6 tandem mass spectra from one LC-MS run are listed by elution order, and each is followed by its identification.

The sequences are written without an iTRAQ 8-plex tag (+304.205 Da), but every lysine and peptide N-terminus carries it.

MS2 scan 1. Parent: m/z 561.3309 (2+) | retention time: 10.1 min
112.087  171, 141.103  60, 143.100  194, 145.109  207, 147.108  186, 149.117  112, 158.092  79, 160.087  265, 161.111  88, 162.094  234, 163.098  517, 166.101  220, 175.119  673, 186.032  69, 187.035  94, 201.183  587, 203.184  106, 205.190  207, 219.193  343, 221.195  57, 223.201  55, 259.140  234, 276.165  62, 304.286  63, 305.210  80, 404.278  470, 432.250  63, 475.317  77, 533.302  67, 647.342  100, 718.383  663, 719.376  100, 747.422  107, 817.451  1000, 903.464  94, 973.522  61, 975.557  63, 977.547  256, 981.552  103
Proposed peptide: VANTGVTR
Estimated probability: 99%
Runners-up: none found
Assignments:
y1	175.119
y7	718.383
b1	404.278
y2-NH3	259.140
immonium R-NH3	112.087
b5	747.422
y6	647.342
intact tag	305.210
y1-NH3	158.092
b2	475.317
y5	533.302
y4	432.250
y2	276.165

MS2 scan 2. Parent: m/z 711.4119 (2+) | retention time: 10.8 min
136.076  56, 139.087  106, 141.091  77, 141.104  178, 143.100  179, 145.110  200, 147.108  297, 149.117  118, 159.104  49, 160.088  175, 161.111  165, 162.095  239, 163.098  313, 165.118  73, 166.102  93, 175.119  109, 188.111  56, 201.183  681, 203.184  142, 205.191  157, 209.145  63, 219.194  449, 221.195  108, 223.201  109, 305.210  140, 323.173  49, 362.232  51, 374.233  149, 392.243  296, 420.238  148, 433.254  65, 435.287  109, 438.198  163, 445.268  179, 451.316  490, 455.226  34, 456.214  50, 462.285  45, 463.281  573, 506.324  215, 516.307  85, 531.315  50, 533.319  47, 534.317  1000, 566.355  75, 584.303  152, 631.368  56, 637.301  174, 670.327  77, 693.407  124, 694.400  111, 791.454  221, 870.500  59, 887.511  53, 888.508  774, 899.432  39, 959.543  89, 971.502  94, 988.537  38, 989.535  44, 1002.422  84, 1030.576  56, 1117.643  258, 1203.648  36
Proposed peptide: SAAPPGADK
Estimated probability: 99%
Runners-up: none found
Assignments:
b3	534.317
y6	888.508
b2	463.281
y1	451.316
b1	392.243
y5	791.454
a3	506.324
b2-H2O	445.268
int(PPGAD)	438.198
intact tag	305.210
y4	694.400
a2	435.287
b8	971.502
y7	959.543
b3-H2O	516.307
y6-H2O	870.500
b4	631.368
y8	1030.576

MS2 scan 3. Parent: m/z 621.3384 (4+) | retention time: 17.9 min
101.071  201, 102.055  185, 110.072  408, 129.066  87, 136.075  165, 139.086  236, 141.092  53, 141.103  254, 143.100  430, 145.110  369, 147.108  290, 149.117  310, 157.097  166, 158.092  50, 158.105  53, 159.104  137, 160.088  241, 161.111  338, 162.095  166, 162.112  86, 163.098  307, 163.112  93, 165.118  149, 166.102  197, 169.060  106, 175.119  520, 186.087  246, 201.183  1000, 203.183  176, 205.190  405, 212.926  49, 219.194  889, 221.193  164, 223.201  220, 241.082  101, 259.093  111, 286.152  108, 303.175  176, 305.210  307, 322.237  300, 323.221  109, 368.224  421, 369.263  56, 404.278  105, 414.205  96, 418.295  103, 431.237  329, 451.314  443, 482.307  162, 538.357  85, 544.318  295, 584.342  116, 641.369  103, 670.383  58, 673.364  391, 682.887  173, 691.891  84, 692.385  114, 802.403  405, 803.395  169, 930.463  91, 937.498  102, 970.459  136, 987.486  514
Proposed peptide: KLSDDNTIGQEEIQQR
Estimated probability: 99%
Runners-up: none found
Assignments:
y1	175.119
y8	987.486
y6	802.403
y5	673.364
y3	431.237
y4	544.318
immonium Q	101.071
immonium E	102.055
y2	303.175
b7-H2O(2+)	682.887
y8-NH3	970.459
b5(2+)	584.342
y2-NH3	286.152
b6(2+)	641.369
y3-NH3	414.205
y7	930.463
b7(2+)	691.891
b1(2+)	369.263
y1-NH3	158.092

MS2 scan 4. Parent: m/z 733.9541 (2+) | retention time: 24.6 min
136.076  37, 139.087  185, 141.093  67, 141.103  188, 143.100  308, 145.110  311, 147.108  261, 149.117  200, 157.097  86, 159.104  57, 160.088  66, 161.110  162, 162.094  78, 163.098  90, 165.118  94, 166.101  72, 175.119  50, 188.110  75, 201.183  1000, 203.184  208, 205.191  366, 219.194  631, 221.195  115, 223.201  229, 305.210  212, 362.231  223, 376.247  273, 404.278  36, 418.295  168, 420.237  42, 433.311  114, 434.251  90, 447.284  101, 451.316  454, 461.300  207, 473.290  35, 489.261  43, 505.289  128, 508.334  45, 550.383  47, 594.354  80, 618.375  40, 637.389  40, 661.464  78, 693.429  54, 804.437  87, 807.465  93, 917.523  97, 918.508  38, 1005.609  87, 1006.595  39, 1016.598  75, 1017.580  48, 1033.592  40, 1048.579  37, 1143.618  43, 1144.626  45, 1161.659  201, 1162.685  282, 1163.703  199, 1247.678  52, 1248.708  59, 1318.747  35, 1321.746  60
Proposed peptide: AELDALVK
Estimated probability: 90%
Runners-up: none found
Assignments:
y1	451.316
b1	376.247
intact tag	305.210
b2	505.289
b6	917.523
b5	804.437
b7	1016.598
y2	550.383
b3	618.375

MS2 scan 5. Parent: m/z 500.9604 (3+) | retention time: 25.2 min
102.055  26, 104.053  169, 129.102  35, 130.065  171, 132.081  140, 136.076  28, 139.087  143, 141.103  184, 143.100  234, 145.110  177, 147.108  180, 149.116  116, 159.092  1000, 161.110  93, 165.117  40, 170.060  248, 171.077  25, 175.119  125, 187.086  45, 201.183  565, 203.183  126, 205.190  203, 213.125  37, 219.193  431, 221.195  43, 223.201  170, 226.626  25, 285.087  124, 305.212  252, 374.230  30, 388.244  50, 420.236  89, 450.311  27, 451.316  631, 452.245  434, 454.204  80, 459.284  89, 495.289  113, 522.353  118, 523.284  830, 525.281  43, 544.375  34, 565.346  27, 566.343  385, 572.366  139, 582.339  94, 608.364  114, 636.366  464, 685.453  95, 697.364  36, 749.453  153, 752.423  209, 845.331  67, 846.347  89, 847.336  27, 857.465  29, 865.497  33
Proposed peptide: M(+15.99)ALIWDK
Estimated probability: 99%
Runners-up: none found
Assignments:
immonium W	159.092
b2	523.284
y1	451.316
b3	636.366
b1	452.245
y2	566.343
intact tag	305.212
y3	752.423
immonium M	104.053
b4	749.453
b3-CH4SO	572.366
precursor-NH3(3+)	495.289
b4-CH4SO	685.453
b2-CH4SO	459.284
y4	865.497

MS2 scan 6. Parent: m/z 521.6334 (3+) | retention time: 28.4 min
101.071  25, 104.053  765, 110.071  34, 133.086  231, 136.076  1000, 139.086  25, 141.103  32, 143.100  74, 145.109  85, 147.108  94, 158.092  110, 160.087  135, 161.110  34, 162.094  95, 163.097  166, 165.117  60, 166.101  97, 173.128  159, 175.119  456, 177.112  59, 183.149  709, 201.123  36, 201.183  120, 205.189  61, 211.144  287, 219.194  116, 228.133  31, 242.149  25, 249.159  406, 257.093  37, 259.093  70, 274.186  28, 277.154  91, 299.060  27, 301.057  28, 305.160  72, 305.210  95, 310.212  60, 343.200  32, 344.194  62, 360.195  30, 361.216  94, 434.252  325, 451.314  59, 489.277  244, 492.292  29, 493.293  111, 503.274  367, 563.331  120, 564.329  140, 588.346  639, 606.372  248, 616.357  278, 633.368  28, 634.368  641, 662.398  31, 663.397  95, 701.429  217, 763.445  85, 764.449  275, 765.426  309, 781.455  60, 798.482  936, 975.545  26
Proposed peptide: ESLMPIVQSVR
Estimated probability: 99%
Runners-up: none found
Assignments:
y7	798.482
immonium M	104.053
int(PI-CO)	183.149
b3	634.368
y5	588.346
y1	175.119
b2-H2O	503.274
b1	434.252
int(PI)	211.144
b3-H2O	616.357
a3	606.372
y4	489.277
y6	701.429
int(SL-CO)	173.128
a2	493.293
y1-NH3	158.092
intact tag	305.210
y3	361.216
y3-NH3	344.194
y7-NH3	781.455
int(PIV)	310.212
int(SL)	201.123
int(VQ)	228.133
y2	274.186
b6	975.545
immonium Q	101.071

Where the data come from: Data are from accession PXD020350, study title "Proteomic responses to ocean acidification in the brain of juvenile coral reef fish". Organism of origin: Acanthochromis polyacanthus. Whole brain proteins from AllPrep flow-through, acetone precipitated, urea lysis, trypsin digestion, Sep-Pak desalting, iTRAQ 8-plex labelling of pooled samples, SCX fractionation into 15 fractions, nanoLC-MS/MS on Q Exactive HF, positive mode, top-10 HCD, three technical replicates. Conditions of this sample: material: whole brain; time: juvenile, 5 weeks old; extract: protein, tryptic peptides, SCX fractionated; mixed channels: control and elevated CO2 (short-term, long-term, inter-generational) for sensitive and tolerant parental phenotypes. For digestion, trypsin was used. Measurements were performed with Q Exactive HF as the instrument.